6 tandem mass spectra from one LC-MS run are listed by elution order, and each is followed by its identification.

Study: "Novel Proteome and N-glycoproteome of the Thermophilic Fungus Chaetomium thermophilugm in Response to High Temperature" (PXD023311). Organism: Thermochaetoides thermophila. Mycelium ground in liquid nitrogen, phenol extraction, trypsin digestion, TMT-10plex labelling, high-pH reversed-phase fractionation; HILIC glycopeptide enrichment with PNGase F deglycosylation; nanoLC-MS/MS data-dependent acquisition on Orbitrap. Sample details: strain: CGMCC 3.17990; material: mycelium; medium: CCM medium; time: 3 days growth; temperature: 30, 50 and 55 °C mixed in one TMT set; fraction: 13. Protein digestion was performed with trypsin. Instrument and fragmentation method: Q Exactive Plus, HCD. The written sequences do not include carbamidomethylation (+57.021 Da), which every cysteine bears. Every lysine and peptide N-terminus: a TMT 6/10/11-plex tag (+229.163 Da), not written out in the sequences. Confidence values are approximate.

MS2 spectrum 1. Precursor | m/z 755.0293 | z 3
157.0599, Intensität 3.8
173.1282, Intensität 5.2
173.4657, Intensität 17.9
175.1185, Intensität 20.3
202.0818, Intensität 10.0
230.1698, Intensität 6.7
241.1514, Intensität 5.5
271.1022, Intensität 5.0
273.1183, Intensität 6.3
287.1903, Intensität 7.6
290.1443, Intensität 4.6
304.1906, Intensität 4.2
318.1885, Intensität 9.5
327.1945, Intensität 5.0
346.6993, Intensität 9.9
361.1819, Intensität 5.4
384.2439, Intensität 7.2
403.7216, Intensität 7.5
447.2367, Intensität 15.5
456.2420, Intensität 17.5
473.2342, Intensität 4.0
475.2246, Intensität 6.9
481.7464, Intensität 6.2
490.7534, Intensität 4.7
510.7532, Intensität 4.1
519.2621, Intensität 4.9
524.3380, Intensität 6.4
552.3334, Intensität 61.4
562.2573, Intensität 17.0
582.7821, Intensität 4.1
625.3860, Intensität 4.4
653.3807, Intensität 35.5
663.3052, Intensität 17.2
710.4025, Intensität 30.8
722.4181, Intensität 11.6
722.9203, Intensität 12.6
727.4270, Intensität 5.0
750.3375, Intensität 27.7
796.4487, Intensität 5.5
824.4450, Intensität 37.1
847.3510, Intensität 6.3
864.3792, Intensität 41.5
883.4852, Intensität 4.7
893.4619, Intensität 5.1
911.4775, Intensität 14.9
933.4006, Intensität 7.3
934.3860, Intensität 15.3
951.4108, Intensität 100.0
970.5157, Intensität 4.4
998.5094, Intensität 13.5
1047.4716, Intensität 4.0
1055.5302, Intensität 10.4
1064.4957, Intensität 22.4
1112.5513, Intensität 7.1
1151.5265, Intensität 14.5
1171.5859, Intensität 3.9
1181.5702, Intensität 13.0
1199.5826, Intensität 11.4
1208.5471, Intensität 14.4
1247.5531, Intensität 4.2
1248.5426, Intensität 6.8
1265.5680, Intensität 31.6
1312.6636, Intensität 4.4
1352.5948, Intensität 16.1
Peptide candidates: {"GPPATGNSSGGSLSNSTSNADR": "99%"}
Cleavages seen: 20 of 21
Fragment annotation:
175.1185	y1
202.0818	NS internal
230.1698	intact tag
273.1183	y2-NH3
287.1903	b1
290.1443	y2
361.1819	y3
384.2439	b2
475.2246	y4
524.3380	a4
552.3334	b4
562.2573	y5
625.3860	a5
653.3807	b5
663.3052	y6
710.4025	b6
750.3375	y7
796.4487	a7
824.4450	b7
847.3510	y8-NH3
864.3792	y8
883.4852	a8
893.4619	b8-H2O
911.4775	b8
933.4006	y9-H2O
934.3860	y9-NH3
951.4108	y9
970.5157	a9
998.5094	b9
1047.4716	y10-NH3
1055.5302	b10
1064.4957	y10
1112.5513	b11
1151.5265	y11
1171.5859	a12
1181.5702	b12-H2O
1199.5826	b12
1208.5471	y12
1247.5531	y13-H2O
1248.5426	y13-NH3
1265.5680	y13
1312.6636	b13
1352.5948	y14

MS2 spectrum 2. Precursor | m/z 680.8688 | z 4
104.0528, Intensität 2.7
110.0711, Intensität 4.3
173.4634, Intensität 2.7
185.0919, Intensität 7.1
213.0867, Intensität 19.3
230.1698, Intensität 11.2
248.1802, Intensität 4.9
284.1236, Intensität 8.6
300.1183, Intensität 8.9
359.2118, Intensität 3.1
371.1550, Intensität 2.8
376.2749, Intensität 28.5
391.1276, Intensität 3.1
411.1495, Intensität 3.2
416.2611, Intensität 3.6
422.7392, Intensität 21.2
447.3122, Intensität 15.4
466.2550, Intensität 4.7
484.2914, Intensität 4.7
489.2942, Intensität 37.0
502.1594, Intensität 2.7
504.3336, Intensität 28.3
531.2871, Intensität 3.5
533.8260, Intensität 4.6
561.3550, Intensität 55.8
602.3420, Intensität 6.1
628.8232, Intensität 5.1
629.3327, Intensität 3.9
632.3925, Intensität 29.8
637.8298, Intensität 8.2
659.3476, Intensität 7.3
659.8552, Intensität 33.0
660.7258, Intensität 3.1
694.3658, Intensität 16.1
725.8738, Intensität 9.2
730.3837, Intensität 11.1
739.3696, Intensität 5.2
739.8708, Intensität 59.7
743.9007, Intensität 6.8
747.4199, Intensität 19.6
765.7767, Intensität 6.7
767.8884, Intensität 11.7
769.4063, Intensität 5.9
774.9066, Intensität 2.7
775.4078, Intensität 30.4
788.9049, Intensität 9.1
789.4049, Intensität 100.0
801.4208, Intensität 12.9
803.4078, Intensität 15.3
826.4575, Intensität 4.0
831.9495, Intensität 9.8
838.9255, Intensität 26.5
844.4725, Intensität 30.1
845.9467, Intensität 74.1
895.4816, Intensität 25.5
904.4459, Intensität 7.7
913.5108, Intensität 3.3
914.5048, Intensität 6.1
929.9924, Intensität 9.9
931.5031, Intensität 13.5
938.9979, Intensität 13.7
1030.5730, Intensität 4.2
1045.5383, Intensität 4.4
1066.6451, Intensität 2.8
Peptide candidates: {"ENFKPEDCVIVSPDAGGAK": "99%"}
Cleavages seen: 15 of 18
Fragment annotation:
185.0919	SP internal
213.0867	PD internal
230.1698	intact tag
284.1236	PDA internal
300.1183	SPD internal
359.2118	b1
371.1550	SPDA internal
376.2749	y1
422.7392	y7^2
447.3122	y2
466.2550	y8^2
489.2942	b4^2
502.1594	PEDC internal
504.3336	y3
561.3550	y4
602.3420	b6^2
632.3925	y5
659.8552	b7^2
739.8708	b8^2
747.4199	y6
789.4049	b9^2
826.4575	y7-H2O
844.4725	y7
845.9467	b10^2
895.4816	b11^2
929.9924	b12-H2O^2
931.5031	y8
938.9979	b12^2
1030.5730	y9

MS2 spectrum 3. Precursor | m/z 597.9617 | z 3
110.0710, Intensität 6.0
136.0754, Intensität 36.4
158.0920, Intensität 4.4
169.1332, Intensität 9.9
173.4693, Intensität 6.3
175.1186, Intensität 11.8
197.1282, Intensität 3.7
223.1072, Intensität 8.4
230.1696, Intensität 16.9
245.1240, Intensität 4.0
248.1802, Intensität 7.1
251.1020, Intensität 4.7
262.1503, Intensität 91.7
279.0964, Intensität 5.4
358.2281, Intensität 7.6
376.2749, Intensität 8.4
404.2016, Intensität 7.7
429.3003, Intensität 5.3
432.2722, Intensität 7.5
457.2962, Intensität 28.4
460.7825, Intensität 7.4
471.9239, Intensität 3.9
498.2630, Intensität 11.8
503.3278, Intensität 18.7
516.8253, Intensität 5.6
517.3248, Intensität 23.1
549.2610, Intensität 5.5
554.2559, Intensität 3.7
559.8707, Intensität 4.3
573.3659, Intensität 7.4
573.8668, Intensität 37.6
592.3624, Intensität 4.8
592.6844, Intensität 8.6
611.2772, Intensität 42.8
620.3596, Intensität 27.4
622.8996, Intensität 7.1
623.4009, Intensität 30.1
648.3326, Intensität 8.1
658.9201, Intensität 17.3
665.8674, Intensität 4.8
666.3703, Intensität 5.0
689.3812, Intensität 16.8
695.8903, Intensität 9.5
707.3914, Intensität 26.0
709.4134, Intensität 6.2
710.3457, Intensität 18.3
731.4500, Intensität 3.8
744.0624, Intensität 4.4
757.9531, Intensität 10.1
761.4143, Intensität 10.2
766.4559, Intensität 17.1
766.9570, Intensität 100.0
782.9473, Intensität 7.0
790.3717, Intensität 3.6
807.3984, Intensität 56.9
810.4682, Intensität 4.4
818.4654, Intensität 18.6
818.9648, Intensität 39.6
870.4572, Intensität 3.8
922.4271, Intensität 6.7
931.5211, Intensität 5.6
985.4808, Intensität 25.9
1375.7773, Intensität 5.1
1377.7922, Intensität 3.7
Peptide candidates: {"GAVYSYDPVGSYER": "99%"}
Cleavages seen: 10 of 13
Fragment annotation:
136.0754	Imm-Y
158.0920	y1-NH3
175.1186	y1
230.1696	intact tag
358.2281	b2
404.2016	y7^2
429.3003	a3
457.2962	b3
554.2559	y4
592.3624	a4
611.2772	y5
620.3596	b4
689.3812	b5-H2O
707.3914	b5
710.3457	y6
790.3717	y7-NH3
807.3984	y7
870.4572	b6
922.4271	y8
985.4808	b7
Probable co-eluting peptide: FKEGIIVATDSR, 3+, precursor 598.69. Ions: y2 262.1503, y5 549.2610, y6 648.3326, y7 761.4143, y9 931.5211

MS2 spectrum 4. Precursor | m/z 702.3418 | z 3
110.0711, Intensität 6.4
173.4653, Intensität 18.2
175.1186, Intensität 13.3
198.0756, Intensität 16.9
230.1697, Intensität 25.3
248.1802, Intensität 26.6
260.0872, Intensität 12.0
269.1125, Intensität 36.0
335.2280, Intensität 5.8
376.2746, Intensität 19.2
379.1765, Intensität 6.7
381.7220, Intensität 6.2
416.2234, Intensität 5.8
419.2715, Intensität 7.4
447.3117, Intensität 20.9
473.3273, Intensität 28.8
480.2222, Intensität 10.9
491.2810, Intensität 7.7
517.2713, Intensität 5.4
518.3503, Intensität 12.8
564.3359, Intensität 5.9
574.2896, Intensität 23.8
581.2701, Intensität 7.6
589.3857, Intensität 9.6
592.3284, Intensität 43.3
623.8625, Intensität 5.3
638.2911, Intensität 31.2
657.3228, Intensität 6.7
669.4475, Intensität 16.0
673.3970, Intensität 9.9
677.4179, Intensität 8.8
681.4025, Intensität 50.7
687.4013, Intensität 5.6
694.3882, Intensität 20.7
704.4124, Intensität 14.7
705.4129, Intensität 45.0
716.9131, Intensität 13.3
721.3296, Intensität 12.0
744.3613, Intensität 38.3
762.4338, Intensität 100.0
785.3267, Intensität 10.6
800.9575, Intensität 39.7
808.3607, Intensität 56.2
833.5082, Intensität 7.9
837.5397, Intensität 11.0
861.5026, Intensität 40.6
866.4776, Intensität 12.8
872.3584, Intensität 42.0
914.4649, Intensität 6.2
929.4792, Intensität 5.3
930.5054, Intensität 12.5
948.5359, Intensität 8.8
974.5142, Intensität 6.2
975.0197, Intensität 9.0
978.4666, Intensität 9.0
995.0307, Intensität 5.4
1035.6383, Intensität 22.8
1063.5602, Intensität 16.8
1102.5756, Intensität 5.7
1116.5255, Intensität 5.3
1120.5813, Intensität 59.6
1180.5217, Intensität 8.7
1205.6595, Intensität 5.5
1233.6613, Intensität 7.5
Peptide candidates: {"FNTIGVSDGISM[Oxidation]GTTGM[Oxidation]R": "99%"}
Cleavages seen: 15 of 17
Fragment annotation:
175.1186	y1
230.1697	intact tag
260.0872	SDG internal
379.1765	y3
416.2234	y4-CH4SO
480.2222	y4
491.2810	b2
517.2713	y5-CH4SO
564.3359	a3
574.2896	y6-CH4SO
581.2701	y5
592.3284	b3
638.2911	y6
677.4179	a4
687.4013	b4-H2O
705.4129	b4
721.3296	y7-CH4SO
762.4338	b5
785.3267	y7
808.3607	y8-CH4SO
833.5082	a6
861.5026	b6
872.3584	y8
948.5359	b7
978.4666	y10-CH4SO
1063.5602	b8
1102.5756	b9-H2O
1120.5813	b9
1180.5217	y12-CH4SO
1233.6613	b10

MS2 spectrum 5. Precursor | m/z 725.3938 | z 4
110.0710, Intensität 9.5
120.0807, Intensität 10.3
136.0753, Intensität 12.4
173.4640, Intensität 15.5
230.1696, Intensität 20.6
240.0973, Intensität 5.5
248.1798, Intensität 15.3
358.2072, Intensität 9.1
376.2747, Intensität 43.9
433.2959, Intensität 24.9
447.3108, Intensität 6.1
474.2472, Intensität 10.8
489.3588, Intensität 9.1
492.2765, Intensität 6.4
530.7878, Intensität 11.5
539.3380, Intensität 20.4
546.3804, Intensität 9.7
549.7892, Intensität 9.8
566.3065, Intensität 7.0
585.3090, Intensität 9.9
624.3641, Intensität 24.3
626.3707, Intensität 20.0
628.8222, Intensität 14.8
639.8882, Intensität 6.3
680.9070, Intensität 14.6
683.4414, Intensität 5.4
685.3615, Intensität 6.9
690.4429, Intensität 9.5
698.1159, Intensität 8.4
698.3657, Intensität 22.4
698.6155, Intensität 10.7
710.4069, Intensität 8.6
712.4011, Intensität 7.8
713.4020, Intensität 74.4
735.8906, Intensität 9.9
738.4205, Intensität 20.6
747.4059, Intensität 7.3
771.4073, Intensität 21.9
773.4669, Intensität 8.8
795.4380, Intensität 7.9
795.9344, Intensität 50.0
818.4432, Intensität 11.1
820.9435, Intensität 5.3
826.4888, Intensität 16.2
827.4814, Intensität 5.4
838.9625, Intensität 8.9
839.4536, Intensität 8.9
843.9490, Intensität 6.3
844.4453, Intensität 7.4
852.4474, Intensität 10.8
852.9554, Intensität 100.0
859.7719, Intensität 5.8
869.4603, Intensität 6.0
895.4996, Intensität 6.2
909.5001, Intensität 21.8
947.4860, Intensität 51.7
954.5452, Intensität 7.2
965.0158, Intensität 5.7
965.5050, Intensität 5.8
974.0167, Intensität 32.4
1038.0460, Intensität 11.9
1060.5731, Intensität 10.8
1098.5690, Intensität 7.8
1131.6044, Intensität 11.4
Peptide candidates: {"DITTSAEIAQVATISANGDQHIGK": "90%"}
Cleavages seen: 10 of 23
Fragment annotation:
110.0710	Imm-H
230.1696	intact tag
376.2747	y1
433.2959	y2
492.2765	y7^2
546.3804	y3
683.4414	y4
747.4059	b5
818.4432	b6
909.5001	y6-NH3
947.4860	b7
1060.5731	b8
1131.6044	b9

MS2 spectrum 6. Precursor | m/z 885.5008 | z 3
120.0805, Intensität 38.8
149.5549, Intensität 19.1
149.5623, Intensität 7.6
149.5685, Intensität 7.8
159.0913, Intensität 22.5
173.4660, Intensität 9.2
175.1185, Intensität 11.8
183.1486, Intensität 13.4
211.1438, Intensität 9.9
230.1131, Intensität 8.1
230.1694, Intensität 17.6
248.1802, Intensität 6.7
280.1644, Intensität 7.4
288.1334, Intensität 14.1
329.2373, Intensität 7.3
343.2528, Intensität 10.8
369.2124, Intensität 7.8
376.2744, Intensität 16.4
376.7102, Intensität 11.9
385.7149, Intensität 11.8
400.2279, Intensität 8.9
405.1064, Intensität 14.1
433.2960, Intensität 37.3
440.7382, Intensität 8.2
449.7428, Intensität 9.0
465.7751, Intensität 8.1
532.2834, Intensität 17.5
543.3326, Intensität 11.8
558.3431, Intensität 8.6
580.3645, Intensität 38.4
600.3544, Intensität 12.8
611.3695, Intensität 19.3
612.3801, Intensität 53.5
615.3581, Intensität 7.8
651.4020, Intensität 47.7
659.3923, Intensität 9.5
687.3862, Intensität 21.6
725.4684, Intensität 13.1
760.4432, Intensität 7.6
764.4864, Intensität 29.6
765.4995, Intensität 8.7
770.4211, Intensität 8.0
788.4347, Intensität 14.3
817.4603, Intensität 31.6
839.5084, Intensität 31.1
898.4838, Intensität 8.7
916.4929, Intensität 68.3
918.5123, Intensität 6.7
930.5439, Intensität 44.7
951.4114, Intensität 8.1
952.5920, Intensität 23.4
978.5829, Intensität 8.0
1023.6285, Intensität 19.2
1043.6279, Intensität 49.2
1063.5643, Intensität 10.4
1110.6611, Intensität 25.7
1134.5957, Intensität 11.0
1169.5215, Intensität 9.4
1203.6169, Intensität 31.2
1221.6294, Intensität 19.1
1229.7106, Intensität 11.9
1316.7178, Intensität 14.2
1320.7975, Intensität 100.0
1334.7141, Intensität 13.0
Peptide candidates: {"VDVGSTQFASLPLSAINLPGGILR": "90%"}
Cleavages seen: 17 of 23
Fragment annotation:
120.0805	Imm-F
175.1185	y1
183.1486	LP-CO internal
211.1438	LP internal
230.1131	TQ internal
230.1694	intact tag
329.2373	b1
369.2124	ASLP internal
543.3326	b3
600.3544	b4
612.3801	y6
659.3923	a5
687.3862	b5
725.4684	y7
760.4432	a6
770.4211	b6-H2O
788.4347	b6
839.5084	y8
898.4838	b7-H2O
916.4929	b7
952.5920	y9
1023.6285	y10
1063.5643	b8
1110.6611	y11
1134.5957	b9
1203.6169	b10-H2O
1221.6294	b10
1320.7975	y13
1334.7141	b11